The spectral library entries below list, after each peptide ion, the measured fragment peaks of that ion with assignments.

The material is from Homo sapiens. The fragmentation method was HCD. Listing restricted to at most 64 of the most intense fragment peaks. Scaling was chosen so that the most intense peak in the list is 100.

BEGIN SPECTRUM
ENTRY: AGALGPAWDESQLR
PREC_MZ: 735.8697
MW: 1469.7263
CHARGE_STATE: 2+
m/z, INTENSITY (%), annotation
115.087, 7, 
120.081, 7, 
127.087, 7, int GP-CO
129.066, 10, b2
129.103, 8, 
130.065, 3, 
136.076, 53, 
141.102, 5, int PA-CO
155.082, 32, int GP
159.092, 10, imm. W
169.098, 9, int PA
175.119, 29, y1
185.129, 3, int AL
186.088, 2, 
193.097, 3, 
197.129, 6, 
200.103, 68, b3
212.103, 3, 
226.119, 13, int GPA
229.130, 8, 
242.150, 8, int QL
257.125, 34, 
268.166, 9, int LGP
285.192, 31, a4
288.202, 5, y2
299.172, 7, int GALG
311.207, 3, 
313.187, 10, b4
325.188, 13, 
327.168, 5, 
339.204, 3, int ALGP
342.214, 27, a5
370.210, 13, b5
384.201, 3, 
416.261, 5, y3
503.296, 14, y4
520.286, 4, b7-H2O
538.299, 5, b7
551.270, 52, y9++
579.780, 30, y10++
583.292, 5, 
587.325, 3, 
590.302, 5, 
632.336, 23, y5
636.321, 5, y11++
636.825, 7, y11++ iso1
638.293, 2, 
647.328, 27, 
657.810, 2, 
658.306, 6, 
679.322, 6, 
710.916, 4, 
726.863, 5, prec-H2O++
727.361, 5, prec-NH3++
747.364, 48, y6
858.369, 4, 
933.442, 49, y7
1004.472, 17, y8
1056.861, 5, 
1065.368, 3, 
1101.532, 86, y9
1117.527, 4, 
1158.555, 100, y10
1272.635, 3, 
END SPECTRUM
Assignment confidence: high

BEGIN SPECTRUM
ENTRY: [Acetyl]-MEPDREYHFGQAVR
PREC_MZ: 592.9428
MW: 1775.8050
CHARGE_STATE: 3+
m/z, INTENSITY (%), annotation
110.072, 71, imm. H
120.081, 21, imm. F
136.076, 21, imm. Y
146.064, 29, a1
158.092, 6, y1-NH3
174.059, 24, b1
175.119, 29, y1
249.160, 7, 
272.173, 3, 
274.187, 5, y2
301.130, 7, int YH
303.101, 5, b2
328.198, 3, y3-NH3
337.150, 6, 
345.226, 9, y3
370.206, 3, 
385.682, 18, 
399.678, 7, 
407.719, 14, y7++
421.553, 7, 
440.262, 58, 
441.199, 7, 
473.284, 9, y4
489.252, 6, y8++
492.246, 23, y12+++
498.229, 5, int EPDR
513.279, 3, y5-NH3
529.252, 7, 
530.306, 87, y5
535.258, 7, y13+++
536.728, 9, 
550.726, 19, b8++
553.346, 32, 
575.287, 3, 
585.370, 6, 
587.270, 7, prec-NH3+++
598.207, 3, 
606.234, 6, 
630.781, 5, 
631.823, 18, y10++
633.300, 6, 
660.349, 3, y6-NH3
661.296, 7, int PDREY
671.287, 3, b5
677.373, 100, y6
689.337, 7, y11++
716.801, 6, b11++
729.351, 12, y12-NH3++
737.863, 98, y12++
770.355, 6, 
772.323, 13, 
773.336, 7, 
792.388, 13, 
793.382, 19, y13-H2O++
798.355, 6, int PDREYH
800.324, 25, b6
802.387, 31, y13++
814.433, 11, y7
871.505, 3, 
935.390, 28, a7
963.388, 68, b7
1059.559, 3, 
1100.443, 7, b8
1101.452, 9, b8 iso1
END SPECTRUM
Assignment confidence: high

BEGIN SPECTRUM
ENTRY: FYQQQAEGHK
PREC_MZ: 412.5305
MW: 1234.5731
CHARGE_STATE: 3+
m/z, INTENSITY (%), annotation
110.071, 14, imm. H
120.081, 100, imm. F
128.082, 2, 
129.066, 6, 
129.102, 8, y1-H2O
130.086, 6, y1-NH3
136.075, 65, imm. Y
146.092, 3, 
147.112, 10, y1
181.097, 11, 
195.087, 9, int GH
213.098, 3, 
239.112, 3, 
240.097, 14, 
257.123, 10, int QQ
275.100, 8, 
275.618, 3, 
283.143, 52, a2
284.173, 3, y2
292.129, 11, int YQ
295.009, 7, 
305.990, 3, 
306.119, 3, int EGH-H2O
306.153, 3, 
311.137, 10, b2
323.181, 2, y3-H2O
324.129, 6, int EGH
326.657, 3, y6-NH3++
341.192, 21, y3
367.170, 8, 
368.155, 10, 
390.685, 10, y7-NH3++
393.225, 6, 
395.165, 7, int AEGH
420.191, 3, 
422.165, 3, b3-NH3
436.700, 2, 
437.194, 7, 
439.194, 10, b3
445.216, 6, 
445.709, 16, 
446.204, 13, 
452.225, 9, y4-H2O
454.221, 21, y8-H2O++
454.716, 31, y8-NH3++
470.234, 21, y4
500.788, 2, 
518.730, 3, 
519.224, 2, 
524.210, 2, 
527.238, 3, 
541.271, 33, y5
544.759, 8, y9++
550.226, 3, b4-NH3
567.253, 3, b4
584.280, 3, 
634.292, 3, 
651.307, 4, 
652.300, 16, y6-NH3
669.327, 9, y6
762.342, 6, 
763.339, 6, 
780.364, 10, y7-NH3
797.393, 12, y7
END SPECTRUM
Assignment confidence: high

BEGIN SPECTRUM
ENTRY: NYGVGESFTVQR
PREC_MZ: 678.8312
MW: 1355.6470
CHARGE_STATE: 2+
m/z, INTENSITY (%), annotation
101.071, 18, imm. Q
102.055, 13, imm. E
110.072, 23, 
112.076, 9, 
112.087, 10, imm. R-NH3
115.087, 10, 
116.071, 8, 
120.081, 36, imm. F
127.087, 7, 
129.066, 8, 
129.102, 74, int GV-CO
130.086, 8, 
131.070, 7, 
133.086, 100, 
136.076, 74, imm. Y
146.060, 14, 
147.113, 10, 
155.082, 9, 
157.097, 9, int GV
158.092, 9, y1-NH3
167.082, 6, 
170.056, 14, 
171.076, 7, 
173.128, 13, int TV-CO
175.119, 61, y1
177.113, 16, 
183.112, 6, int TV-H2O
183.149, 12, 
185.071, 9, 
186.088, 7, 
187.071, 10, int GE
189.087, 7, int ES-CO
191.081, 7, 
199.071, 6, int ES-H2O
200.139, 7, int VQ-CO
201.124, 14, int TV
212.103, 7, 
217.082, 12, int ES
221.092, 7, int YG
226.119, 9, 
226.155, 9, 
228.135, 9, int VQ
233.092, 26, 
244.167, 7, 
244.214, 9, 
246.156, 7, 
250.119, 85, a2
261.087, 28, b2-NH3
278.113, 86, b2
286.152, 13, y2-NH3
303.178, 10, y2
318.108, 14, b3-NH3
335.135, 55, b3
359.184, 11, 
503.295, 12, y4
633.332, 6, y5-NH3
650.360, 11, y5
737.396, 36, y6
866.434, 13, y7
905.437, 6, y8-H2O
906.444, 6, y8-H2O iso1
923.458, 90, y8
1022.532, 15, y9
1079.546, 55, y10
END SPECTRUM
Assignment confidence: high